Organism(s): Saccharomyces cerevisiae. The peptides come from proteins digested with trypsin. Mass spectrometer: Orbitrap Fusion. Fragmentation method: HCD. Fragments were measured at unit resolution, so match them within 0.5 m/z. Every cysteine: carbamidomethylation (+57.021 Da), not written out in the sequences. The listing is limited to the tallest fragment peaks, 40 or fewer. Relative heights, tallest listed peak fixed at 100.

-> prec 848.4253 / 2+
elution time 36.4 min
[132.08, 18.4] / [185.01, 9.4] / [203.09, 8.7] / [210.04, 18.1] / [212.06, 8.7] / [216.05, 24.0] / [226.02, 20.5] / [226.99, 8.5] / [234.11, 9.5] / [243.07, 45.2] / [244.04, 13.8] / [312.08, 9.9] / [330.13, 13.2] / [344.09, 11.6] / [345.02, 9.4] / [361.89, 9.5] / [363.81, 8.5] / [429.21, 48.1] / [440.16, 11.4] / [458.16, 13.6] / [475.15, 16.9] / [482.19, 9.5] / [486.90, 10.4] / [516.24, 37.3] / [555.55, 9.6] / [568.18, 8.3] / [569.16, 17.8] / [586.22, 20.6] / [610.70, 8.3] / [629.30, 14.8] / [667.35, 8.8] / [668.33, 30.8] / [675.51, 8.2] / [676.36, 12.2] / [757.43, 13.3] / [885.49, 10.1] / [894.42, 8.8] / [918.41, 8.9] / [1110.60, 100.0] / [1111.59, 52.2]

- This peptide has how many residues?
  14 amino acid residues.

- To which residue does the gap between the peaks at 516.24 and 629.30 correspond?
  Delta = 113.06; match: leucine or isoleucine (L/I) (residue mass 113.08).

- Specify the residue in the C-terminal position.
  Arginine, i.e. R.

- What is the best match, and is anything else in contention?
  NQSQQPQQQLSPFR(+10.01) - high, 99%

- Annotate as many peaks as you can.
  y1 (185.01), b2-NH3 (226.02), b2 (243.07), b3-H2O (312.08), b3 (330.13), y3 (429.21), b4-H2O (440.16), b4 (458.16), y4 (516.24), b5-H2O (568.18), b5-NH3 (569.16), b5 (586.22), y5 (629.30), y6 (757.43), y7 (885.49), y9 (1110.60), y9 13C (1111.59)

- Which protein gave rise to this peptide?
  Protein SSD1 (SSD1, P24276), residues 276 to 289.

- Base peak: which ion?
  That's y9 at m/z 1110.60, in other words the last 9 residues (PQQQLSPFR), charge 1+.

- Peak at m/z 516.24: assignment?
  Ion: y4. m/z: 516.24. Corresponds to the last 4 residues (SPFR), charge 1+.

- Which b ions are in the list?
  b2, b3, b4 and b5.